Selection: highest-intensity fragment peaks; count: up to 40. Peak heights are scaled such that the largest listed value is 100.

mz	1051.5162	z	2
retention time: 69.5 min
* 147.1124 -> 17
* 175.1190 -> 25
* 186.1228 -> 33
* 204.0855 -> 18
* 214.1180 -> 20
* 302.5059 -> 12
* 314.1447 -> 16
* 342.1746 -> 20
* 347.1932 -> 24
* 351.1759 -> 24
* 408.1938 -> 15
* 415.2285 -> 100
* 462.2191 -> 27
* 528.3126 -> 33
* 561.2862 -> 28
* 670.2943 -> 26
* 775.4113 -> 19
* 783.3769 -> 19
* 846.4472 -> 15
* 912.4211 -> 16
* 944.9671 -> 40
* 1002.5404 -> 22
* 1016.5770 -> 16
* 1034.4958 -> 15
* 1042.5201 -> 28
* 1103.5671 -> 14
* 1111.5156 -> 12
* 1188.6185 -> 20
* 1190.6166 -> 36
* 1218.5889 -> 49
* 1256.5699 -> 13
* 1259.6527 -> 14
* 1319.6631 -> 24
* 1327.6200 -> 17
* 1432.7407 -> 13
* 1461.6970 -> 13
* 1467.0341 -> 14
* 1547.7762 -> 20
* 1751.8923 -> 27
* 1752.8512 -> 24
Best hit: VNHGFDIESTGVATIVDAEK, probability 0.90
Formula: C91H144N24O33
Error: -7.1 ppm
Organism: Nasonia vitripennis
Order not fixed by the main ion series: V1-N2, S9-T10, G11-V12, T14-I15, A18-E19
Peak annotations: 147.1124 y1 | 186.1228 a2 | 214.1180 b2 | 347.1932 y3 | 351.1759 b3 | 408.1938 b4 | 462.2191 y4 | 561.2862 y5 | 670.2943 b6 | 775.4113 y7 | 783.3769 b7 | 846.4472 y8 | 912.4211 b8 | 944.9671 y18^2 | 1002.5404 y10 | 1042.5201 p-H2O^2 | 1190.6166 y12 | 1256.5699 b12 | 1319.6631 y13 | 1327.6200 b13 | 1432.7407 y14 | 1547.7762 y15 | 1751.8923 y17

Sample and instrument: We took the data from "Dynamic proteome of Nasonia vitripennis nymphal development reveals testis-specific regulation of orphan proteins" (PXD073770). Organism: Nasonia vitripennis. Peptides were generated by digestion with trypsin. Instrument = Q Exactive HF.